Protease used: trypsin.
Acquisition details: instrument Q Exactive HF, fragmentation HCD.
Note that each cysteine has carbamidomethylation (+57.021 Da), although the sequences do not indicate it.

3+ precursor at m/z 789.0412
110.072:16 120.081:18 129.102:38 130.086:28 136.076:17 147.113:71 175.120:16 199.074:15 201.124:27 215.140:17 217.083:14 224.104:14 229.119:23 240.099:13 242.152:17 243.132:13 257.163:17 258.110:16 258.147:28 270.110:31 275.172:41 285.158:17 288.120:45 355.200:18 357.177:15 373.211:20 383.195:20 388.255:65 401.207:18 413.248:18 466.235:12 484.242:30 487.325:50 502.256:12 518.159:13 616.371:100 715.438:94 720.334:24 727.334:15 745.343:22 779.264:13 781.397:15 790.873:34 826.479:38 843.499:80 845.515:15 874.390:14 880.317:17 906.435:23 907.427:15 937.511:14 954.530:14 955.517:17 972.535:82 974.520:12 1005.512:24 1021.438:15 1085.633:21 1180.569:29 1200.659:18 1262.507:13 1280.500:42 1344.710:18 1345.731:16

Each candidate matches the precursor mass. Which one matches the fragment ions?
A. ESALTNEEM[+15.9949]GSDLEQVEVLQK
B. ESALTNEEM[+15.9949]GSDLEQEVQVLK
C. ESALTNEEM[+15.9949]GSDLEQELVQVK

A, ESALTNEEM[+15.9949]GSDLEQVEVLQK. Matched ions (b and y): 18 for A, 15 for B and 14 for C.

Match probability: 0.99
Fragment annotation: 129.10: y1-H2O; 130.09: y1-NH3; 147.11: y1; 199.07: b2-H2O; 201.12: internal DL-CO; 215.14: internal LT; 217.08: b2; 229.12: internal DL; 240.10: internal EQ-H2O; 242.15: internal LQ; 257.16: y2-H2O; 258.11: internal EQ; 258.15: y2-NH3; 270.11: b3-H2O; 275.17: y2; 288.12: b3; 357.18: internal EQV; 373.21: a4; 383.20: b4-H2O; 388.26: y3; 401.21: b4; 413.25: y7-H2O++; 484.24: b5-H2O; 487.33: y4; 502.26: b5; 616.37: y5; 715.44: y6; 727.33: b7-H2O; 745.34: b7; 826.48: y7-NH3; 843.50: y7; 874.39: b8; 954.53: y8-H2O; 955.52: y8-NH3; 972.54: y8; 1021.44: b9; 1085.63: y9; 1200.66: y10; 1262.51: b12-H2O; 1280.50: b12; 1344.71: y12